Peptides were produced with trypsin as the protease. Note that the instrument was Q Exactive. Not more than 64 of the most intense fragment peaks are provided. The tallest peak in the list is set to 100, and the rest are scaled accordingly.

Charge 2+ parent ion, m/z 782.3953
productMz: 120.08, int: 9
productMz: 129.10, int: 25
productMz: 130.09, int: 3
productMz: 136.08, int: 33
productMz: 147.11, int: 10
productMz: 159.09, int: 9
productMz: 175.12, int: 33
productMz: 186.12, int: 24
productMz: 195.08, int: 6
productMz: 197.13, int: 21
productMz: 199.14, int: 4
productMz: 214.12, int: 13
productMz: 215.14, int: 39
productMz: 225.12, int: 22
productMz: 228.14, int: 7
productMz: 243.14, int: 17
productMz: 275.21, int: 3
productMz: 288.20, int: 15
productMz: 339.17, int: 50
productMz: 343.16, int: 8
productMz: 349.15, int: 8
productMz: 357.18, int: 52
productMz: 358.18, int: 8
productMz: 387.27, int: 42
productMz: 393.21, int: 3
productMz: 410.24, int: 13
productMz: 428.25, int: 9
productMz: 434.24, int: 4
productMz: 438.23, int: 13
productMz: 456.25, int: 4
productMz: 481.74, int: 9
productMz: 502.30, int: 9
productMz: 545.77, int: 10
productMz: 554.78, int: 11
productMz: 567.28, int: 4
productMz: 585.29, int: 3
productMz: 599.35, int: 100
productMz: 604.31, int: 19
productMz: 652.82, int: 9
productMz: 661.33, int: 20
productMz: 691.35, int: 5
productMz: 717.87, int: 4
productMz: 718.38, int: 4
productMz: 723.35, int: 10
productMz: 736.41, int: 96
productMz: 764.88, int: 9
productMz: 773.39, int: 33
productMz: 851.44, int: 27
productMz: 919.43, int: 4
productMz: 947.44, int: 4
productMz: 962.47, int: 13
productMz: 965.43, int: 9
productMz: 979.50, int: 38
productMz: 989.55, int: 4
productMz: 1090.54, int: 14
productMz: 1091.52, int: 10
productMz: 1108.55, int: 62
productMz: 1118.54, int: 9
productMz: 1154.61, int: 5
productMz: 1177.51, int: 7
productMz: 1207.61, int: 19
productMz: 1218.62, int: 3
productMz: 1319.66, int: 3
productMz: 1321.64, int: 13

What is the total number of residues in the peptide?
Length: 13 residues.

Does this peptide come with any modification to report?
No, none.

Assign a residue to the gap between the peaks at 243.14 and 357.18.
Between the peaks lies a gap of 114.04, matching asparagine (N), for which the residue mass is 114.04.

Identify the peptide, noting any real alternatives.
* ELNVEQDHPDVLR, 99%

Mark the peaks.
175.12 (y1); 288.20 (y2); 387.27 (y3); 502.30 (y4); 599.35 (y5); 736.41 (y6); 851.44 (y7); 979.50 (y8); 1108.55 (y9); 554.78 (y9++); 1207.61 (y10); 604.31 (y10++); 1321.64 (y11); 661.33 (y11++); 717.87 (y12++); 243.14 (b2); 357.18 (b3); 456.25 (b4); 585.29 (b5); 965.43 (b8); 1177.51 (b10); 962.47 (y8-NH3); 481.74 (y8-NH3++); 1090.54 (y9-H2O); 1091.52 (y9-NH3); 545.77 (y9-H2O++); 652.82 (y11-NH3++); 225.12 (b2-H2O); 339.17 (b3-H2O); 438.23 (b4-H2O); 567.28 (b5-H2O); 947.44 (b8-H2O); 215.14 (a2); 428.25 (a4); 773.39 (precursor-H2O++); 186.12 (int NV-CO); 214.12 (int NV); 228.14 (int LN); 343.16 (int NVE)

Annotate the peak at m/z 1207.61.
Peak m/z 1207.61 -> y10: the last 10 residues (VEQDHPDVLR), charge 1+.

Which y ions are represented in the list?
y1, y2, y3, y4, y5, y6, y7, y8, y9, y10, y11 and y12.

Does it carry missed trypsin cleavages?
No.

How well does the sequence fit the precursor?
Taking 782.3917 as the calculated m/z, the error equals +4.6 ppm.